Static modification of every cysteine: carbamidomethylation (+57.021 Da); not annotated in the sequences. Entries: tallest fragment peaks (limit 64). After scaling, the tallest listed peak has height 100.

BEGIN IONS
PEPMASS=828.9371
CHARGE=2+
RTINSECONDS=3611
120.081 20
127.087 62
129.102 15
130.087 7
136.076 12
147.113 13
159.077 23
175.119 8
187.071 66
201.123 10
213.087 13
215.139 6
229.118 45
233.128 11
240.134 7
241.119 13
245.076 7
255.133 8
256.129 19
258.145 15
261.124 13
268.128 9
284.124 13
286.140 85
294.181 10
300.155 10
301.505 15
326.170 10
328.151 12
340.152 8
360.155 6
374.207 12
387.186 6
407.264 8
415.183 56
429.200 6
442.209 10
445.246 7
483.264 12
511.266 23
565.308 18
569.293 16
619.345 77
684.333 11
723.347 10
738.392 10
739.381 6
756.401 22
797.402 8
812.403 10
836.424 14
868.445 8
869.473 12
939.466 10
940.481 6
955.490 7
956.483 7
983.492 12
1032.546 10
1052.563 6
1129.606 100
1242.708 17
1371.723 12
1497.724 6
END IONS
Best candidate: DAVELPYLHPDLFK
Est. probability: 99%
Alternative assignments: none
Mass error: +2.3 ppm; Share of listed intensity explained: 67%; Backbone bonds with an ion: 10 of 13; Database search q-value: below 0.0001; Residues the ladder does not order: D1-A2, Y7-L8, P10-D11
Fragment matches: 147.113 [y_1 +K] | 294.181 [y_2 +F] | 407.264 [y_3 +L] | 619.345 [y_5 +PD] | 756.401 [y_6 +H] | 1032.546 [y_8 +YL] | 1129.606 [y_9 +P] | 565.308 [y_9²⁺] | 1371.723 [y_11 +EL] | 187.071 [b_2 +DA] | 286.140 [b_3 +V] | 415.183 [b_4 +E] | 129.102 [y_1-H2O] | 130.087 [y_1-NH3] | 738.392 [y_6-H2O] | 739.381 [y_6-NH3] | 268.128 [b_3-H2O] | 159.077 [a_2] | 258.145 [a_3] | 387.186 [a_4] | 201.123 [int. VE-CO] | 213.087 [int. PD] | 229.118 [int. VE] | 233.128 [int. PY-CO] | 261.124 [int. PY] | 300.155 [int. AVE] | 326.170 [int. PDL] | 374.207 [int. LPY] | 511.266 [int. PYLH] | 723.347 [int. PYLHPD] | 120.081 [imm. F] | 136.076 [imm. Y]

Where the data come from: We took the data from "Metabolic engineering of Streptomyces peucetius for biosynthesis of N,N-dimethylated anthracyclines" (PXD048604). The sample comes from Streptomyces peucetius subsp. caesius. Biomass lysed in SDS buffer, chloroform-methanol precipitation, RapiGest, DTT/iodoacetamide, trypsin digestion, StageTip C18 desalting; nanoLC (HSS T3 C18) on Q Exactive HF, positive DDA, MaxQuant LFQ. Enzymatic digestion was performed using trypsin. Precursors were fragmented using HCD; instrument: Q Exactive HF.